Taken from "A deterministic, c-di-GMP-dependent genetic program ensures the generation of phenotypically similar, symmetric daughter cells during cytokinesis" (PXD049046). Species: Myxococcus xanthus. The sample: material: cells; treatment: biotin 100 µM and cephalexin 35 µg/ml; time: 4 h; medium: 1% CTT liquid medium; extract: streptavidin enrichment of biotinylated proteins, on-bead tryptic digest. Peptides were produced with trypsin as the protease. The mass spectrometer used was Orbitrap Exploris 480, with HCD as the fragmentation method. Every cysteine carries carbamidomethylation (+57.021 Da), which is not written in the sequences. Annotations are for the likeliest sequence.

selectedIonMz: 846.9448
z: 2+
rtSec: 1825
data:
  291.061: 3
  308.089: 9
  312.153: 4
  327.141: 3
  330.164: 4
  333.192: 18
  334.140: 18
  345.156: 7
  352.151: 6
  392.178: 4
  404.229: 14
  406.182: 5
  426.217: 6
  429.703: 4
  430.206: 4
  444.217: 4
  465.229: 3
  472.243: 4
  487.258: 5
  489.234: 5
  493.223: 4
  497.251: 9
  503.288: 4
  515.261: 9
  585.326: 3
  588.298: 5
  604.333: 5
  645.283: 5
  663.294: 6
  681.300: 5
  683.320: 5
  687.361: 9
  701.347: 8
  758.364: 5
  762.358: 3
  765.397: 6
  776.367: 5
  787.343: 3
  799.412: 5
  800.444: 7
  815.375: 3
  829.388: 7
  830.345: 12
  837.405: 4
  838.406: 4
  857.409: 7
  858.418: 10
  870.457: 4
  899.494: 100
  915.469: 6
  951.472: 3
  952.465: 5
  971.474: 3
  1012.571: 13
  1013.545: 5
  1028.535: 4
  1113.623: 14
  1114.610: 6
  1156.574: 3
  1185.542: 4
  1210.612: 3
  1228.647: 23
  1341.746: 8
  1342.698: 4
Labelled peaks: y5 at 489.234 | y9 at 899.494 | y10 at 1012.571 | y11 at 1113.623 | y12 at 1228.647 | y13 at 1341.746 | b3 at 352.151 | b4 at 465.229 | b6 at 681.300 | b3-H2O at 334.140 | b6-H2O at 663.294 | b7-H2O at 776.367 | int. LDT-H2O at 312.153 | int. LDT at 330.164 | int. YLD at 392.178 | int. TYLD at 493.223
Best hit: STYLDTLPTLVAADGR, 90%
PTMs: none | Calculated monoisotopic mass: 1691.8730 Da | Mass error: +1.2 ppm | Share of listed intensity explained: 45% | Bonds covered: 6 of 15 | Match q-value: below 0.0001